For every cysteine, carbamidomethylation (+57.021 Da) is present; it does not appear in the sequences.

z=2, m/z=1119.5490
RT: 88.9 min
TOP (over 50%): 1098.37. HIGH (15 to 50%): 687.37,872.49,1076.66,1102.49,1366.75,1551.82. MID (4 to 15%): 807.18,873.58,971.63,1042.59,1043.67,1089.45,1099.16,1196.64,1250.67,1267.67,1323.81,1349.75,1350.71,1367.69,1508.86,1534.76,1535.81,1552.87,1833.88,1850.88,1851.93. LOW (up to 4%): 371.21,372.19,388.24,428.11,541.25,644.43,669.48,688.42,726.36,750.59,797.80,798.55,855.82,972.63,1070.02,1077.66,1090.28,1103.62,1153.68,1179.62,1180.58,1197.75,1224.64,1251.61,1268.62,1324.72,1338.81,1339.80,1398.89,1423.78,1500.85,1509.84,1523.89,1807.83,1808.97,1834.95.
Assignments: y3 +QLK 388.24; y6 +PSD 687.37; y8 +GQ 872.49; y9 +V 971.63; y10 +A 1042.59; y13 +RTV 1398.89; y14++ +T 750.59; y15++ +I 807.18; b10 1196.64; b11 +A 1267.67; b12 +V 1366.75; b13 +G 1423.78; b14 +Q 1551.82; b17 +PSD 1850.88; y6-H2O 669.48; b10-NH3 1179.62; b11-NH3 1250.67; b12-NH3 1349.75; b14-NH3 1534.76; b17-NH3 1833.88; a12 1338.81; y6 isotope 688.42; y8 isotope 873.58; y9 isotope 972.63; y10 isotope 1043.67; b10-NH3 isotope 1180.58; b10 isotope 1197.75; b11-NH3 isotope 1251.61; b11 isotope 1268.62; b12-NH3 isotope 1350.71; b12 isotope 1367.69; b14-NH3 isotope 1535.81; b14 isotope 1552.87; b17-NH3 isotope 1834.95; b17 isotope 1851.93
Assignment: [Carbamyl]-GYCSDITRTVAVGQPSDQLK [favoured]

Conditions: Sample origin: Bacillus subtilis subsp. subtilis str. 168. Sample details: strain: 168 trp+; material: cells; extract: Lys-C digest; method: LTQ Orbitrap Elite, CID. Fragmentation | CID. Fragment m/z values are accurate only to about 0.5.